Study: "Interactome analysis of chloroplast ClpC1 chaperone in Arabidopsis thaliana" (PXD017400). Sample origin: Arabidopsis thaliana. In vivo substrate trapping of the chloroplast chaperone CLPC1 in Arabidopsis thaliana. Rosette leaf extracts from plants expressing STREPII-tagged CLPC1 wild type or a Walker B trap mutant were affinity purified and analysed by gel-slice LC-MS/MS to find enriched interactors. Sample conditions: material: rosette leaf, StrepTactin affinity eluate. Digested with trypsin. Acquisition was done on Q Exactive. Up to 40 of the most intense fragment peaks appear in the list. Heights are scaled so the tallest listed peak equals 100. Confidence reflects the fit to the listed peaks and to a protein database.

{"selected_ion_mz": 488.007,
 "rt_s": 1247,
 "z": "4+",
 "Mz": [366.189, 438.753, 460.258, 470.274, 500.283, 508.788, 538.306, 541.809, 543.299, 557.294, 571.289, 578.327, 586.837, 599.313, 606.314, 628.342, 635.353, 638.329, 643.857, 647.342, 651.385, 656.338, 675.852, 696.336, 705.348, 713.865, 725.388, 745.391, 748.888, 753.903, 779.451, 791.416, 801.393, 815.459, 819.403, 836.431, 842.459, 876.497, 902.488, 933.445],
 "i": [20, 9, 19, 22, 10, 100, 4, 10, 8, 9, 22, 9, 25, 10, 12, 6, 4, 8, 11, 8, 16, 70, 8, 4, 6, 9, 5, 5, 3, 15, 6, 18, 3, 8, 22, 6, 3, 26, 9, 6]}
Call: RVVDEGYNPSYGARPLR [strong]
Formula: C85H133N27O26
Theoretical neutral mass: 1947.9915 Da
Explained intensity: 54%
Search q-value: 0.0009
Termini: one end was not made by the enzyme
Order not fixed by the main ion series: R1-D4, S10-R17
Identified fragments:
m/z 508.788: y9(2+)
m/z 656.338: b6
m/z 819.403: b7
m/z 470.274: b4
m/z 460.258: y8(2+)
m/z 599.313: b5
m/z 557.294: y10-NH3(2+)
m/z 902.488: y8-NH3
m/z 638.329: b6-H2O
m/z 675.852: y12(2+)
m/z 815.459: y7-NH3
m/z 647.342: y11(2+)
m/z 628.342: a6
m/z 933.445: b8
m/z 801.393: b7-H2O